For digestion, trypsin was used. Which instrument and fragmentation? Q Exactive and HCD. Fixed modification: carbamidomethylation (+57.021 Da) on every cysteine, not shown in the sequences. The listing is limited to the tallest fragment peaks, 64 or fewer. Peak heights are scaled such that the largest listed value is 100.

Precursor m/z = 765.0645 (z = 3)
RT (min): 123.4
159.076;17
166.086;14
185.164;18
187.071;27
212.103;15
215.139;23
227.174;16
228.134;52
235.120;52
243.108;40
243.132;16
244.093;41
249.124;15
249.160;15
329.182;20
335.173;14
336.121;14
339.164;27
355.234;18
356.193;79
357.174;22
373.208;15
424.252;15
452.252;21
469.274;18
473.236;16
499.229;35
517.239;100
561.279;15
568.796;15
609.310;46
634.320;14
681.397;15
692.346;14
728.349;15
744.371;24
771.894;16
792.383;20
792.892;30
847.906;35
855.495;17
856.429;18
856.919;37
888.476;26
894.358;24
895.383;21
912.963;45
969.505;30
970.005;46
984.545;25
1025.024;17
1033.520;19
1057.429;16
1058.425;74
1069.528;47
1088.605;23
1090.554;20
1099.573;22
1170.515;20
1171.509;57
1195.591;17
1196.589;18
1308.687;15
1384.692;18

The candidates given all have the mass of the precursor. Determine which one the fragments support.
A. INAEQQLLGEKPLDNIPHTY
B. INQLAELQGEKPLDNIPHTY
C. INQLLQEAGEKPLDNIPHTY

C fits best. Matches among the b and y ions: 7 for A, 11 for B and 13 for C.

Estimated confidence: 0.99
Assigned peaks: 228.13 -> b2; 339.16 -> b3-NH3; 355.23 -> internal QLL; 356.19 -> b3; 452.25 -> b4-NH3; 469.27 -> b4; 499.23 -> y4-H2O; 517.24 -> y4; 692.35 -> y12²⁺; 744.37 -> y6; 792.38 -> y14²⁺; 792.89 -> y14²⁺ isotope; 847.91 -> y15-NH3²⁺; 856.43 -> y15²⁺; 912.96 -> y16²⁺; 969.51 -> y17²⁺; 970.01 -> y17²⁺ isotope; 1025.02 -> y18-NH3²⁺; 1033.52 -> y18²⁺; 1069.53 -> y9; 1090.55 -> y19²⁺